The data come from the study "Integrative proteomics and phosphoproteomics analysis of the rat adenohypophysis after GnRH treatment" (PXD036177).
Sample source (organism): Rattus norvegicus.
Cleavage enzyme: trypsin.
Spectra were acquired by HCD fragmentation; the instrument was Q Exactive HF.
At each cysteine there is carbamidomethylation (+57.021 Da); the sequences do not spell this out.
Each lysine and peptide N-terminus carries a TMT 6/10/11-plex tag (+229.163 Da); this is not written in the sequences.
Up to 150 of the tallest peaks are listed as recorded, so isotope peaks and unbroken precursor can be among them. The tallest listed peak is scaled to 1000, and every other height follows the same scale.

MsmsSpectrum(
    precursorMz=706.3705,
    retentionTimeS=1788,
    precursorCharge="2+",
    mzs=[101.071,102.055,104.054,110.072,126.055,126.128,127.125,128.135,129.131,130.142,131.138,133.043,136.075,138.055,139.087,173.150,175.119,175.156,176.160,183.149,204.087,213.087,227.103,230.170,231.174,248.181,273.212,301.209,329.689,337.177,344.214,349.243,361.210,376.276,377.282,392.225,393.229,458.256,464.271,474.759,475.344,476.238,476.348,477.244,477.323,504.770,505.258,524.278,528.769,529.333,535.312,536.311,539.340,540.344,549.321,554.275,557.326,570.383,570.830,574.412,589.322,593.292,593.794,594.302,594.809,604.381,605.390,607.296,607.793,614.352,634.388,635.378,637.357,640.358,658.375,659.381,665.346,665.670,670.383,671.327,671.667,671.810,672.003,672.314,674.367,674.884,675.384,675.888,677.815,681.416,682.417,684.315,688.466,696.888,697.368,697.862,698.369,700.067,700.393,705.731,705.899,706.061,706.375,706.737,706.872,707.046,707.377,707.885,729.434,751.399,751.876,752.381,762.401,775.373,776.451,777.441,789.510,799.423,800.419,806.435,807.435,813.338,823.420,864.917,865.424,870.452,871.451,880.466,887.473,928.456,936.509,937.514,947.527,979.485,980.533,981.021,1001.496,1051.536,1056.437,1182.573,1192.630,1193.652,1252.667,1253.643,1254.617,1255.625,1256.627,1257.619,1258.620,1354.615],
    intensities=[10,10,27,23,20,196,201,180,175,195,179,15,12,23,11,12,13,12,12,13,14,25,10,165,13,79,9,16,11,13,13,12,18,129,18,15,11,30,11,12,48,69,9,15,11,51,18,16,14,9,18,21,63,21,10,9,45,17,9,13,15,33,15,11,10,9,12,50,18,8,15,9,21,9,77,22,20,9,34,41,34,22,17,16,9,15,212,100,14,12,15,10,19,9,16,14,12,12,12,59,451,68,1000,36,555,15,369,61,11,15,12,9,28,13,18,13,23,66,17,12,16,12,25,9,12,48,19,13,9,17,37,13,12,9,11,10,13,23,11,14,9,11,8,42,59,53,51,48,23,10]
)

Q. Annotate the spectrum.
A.
  102.055 Imm-E
  104.054 Imm-M
  126.128 tag reporter
  127.125 tag reporter
  128.135 tag reporter
  129.131 tag reporter
  130.142 tag reporter
  131.138 tag reporter
  133.043 Imm-C(cam)
  230.170 intact tag
  231.174 intact tag+i
  361.210 b1
  376.276 y1
  377.282 y1+i
  476.238 b2
  477.244 b2+i
  477.323 y2
  589.322 b3
  637.357 y3
  697.368 parent-H2O(2+)
  706.375 parent(2+)
  706.872 parent(2+)+i
  707.377 parent(2+)+2i
  707.885 parent(2+)+3i
  823.420 y5
  936.509 y6
  937.514 y6+i
  1051.536 y7

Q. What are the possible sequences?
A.
- MDLGECTK (99%)

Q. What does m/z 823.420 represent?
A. m/z: 823.420 | Ion: y5 | Description: the last 5 residues (GECTK), charge 1+

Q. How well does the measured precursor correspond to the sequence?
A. Calc. m/z 706.3699, error +0.8 ppm.